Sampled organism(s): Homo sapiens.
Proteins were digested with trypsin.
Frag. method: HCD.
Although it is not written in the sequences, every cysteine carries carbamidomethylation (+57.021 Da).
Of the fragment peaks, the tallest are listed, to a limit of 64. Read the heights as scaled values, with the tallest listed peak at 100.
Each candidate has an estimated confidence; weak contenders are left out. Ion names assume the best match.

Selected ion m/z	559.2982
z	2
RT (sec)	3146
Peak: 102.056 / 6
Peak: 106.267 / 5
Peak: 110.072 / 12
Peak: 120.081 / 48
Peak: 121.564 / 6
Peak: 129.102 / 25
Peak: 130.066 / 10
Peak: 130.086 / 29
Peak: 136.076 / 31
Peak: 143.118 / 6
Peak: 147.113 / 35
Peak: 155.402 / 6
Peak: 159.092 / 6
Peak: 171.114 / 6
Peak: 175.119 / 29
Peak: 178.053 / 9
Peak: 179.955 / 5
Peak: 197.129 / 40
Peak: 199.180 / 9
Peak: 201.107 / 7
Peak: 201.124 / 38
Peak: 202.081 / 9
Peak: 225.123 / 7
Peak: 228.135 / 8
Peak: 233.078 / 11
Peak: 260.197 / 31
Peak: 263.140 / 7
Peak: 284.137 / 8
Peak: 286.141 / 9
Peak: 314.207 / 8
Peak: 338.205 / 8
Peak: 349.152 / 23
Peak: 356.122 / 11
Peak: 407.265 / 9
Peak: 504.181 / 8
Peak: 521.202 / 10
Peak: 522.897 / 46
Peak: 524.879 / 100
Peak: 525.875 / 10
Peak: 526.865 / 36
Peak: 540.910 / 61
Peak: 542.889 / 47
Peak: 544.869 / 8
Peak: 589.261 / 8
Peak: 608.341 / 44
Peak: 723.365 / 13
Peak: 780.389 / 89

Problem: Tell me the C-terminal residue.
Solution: K (lysine).

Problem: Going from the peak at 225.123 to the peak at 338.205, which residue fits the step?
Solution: The step is 113.082; leucine or isoleucine (L/I) has residue mass 113.084 and matches it.

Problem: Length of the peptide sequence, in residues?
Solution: 10 residues in total.

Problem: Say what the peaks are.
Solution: 147.11 y1 +K | 260.20 y2 +L | 407.27 y3 +F | 608.34 y5 +SN | 723.37 y6 +D | 780.39 y7 +G | 225.12 b2 +(-17.03)-QL | 338.21 b3 +L | 129.10 y1-18 | 130.09 y1-17 | 197.13 a2 | 286.14 internal LGD | 349.15 internal SNF | 120.08 F immonium

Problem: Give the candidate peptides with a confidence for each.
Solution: (-17.03)-QLLGDSNFLK [0.99]